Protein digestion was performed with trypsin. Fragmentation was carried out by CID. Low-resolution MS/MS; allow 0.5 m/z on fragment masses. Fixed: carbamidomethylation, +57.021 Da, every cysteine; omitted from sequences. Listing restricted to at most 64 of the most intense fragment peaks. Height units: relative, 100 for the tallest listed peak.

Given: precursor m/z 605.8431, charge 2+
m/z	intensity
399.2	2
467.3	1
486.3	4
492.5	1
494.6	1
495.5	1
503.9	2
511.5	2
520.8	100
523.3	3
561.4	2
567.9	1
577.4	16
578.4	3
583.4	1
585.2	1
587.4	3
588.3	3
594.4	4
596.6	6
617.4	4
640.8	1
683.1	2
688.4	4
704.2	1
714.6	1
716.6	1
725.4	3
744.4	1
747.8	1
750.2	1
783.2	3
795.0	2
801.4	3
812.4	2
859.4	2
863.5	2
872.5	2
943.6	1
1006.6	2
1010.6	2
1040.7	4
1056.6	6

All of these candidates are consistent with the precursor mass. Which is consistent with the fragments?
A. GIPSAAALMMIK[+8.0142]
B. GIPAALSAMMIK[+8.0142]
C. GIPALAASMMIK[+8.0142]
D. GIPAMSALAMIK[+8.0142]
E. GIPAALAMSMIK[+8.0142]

Choice E (GIPAALAMSMIK[+8.0142]). For the b and y ions, the match counts are 9 for A, 11 for B, 12 for C, 9 for D and 15 for E.

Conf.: 99%
Ions assigned: y4 (486.3) | y10^2 (520.8) | b6 (523.3) | y11^2 (577.4) | b7 (594.4) | y5 (617.4) | y6 (688.4) | b8 (725.4) | y7 (801.4) | y10 (1040.7) | b11 (1056.6)